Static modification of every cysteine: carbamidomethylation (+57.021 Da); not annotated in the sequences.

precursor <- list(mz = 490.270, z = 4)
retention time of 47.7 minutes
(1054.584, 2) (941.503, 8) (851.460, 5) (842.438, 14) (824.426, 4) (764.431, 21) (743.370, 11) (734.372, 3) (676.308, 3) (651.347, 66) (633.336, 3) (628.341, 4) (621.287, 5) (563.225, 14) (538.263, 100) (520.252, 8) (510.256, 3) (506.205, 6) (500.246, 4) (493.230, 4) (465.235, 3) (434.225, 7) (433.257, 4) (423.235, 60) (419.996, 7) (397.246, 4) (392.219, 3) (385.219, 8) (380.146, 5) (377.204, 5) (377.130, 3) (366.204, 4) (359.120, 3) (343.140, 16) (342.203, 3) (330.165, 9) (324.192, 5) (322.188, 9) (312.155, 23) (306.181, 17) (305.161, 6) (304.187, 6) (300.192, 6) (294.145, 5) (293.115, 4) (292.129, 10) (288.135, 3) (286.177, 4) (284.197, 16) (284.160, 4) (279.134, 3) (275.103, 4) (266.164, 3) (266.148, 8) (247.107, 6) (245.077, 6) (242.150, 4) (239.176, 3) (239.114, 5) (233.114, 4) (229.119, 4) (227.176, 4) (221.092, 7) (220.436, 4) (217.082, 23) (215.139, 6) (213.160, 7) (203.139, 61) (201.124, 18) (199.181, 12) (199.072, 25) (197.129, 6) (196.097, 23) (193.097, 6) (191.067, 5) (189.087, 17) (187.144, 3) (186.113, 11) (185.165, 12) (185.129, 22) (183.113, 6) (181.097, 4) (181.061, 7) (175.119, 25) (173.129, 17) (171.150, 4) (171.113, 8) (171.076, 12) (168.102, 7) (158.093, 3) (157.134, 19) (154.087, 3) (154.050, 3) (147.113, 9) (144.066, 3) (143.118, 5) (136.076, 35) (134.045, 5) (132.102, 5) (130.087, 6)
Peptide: ISEYQLVALVVDKDTHK (99%)
PTMs: none; Elemental formula: C88H144N22O28; Bond coverage: 13 of 16; From protein: Cadherin-5 (CDH5, F7AWA5); Position in protein: 177-193; Measured neutral mass: 1957.051 Da; Residues whose order the peaks leave open: I1-S2, V7-A8, T15-H16
Matched peaks: y_1 +K = 147.11, y_3 +TH = 385.22, y_4 +D = 500.25, y_5 +K = 628.34, y_6 +D = 743.37, y_7 +V = 842.44, y_8 +V = 941.50, y_9 +L = 1054.58, b_2 +IS = 201.12, b_3 +E = 330.17, b_4 +Y = 493.23, b_5 +Q = 621.29, b_6 +L = 734.37, y_1-NH3 = 130.09, y_2-H2O = 266.16, y_7-H2O = 824.43, b_2-H2O = 183.11, b_3-H2O = 312.16, a_2 = 173.13, a_4 = 465.24, imm Y = 136.08
Apparently also in the isolation window: ESLLDTFR (2+, m/z 490.76): y_1 = 175.12, b_2 = 217.08, y_2 = 322.19, y_3 = 423.24, y_4 = 538.26, y_5 = 651.35, y_6 = 764.43, y_7 = 851.46

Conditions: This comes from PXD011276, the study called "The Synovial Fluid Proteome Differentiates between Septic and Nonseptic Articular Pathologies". The sample under study is from Equus caballus. The sample: material: synovial fluid; health: osteochondrosis; extract: ProteoMiner low-abundance protein enrichment, on-bead tryptic digest. Digestion enzyme: trypsin. MS used: Q Exactive.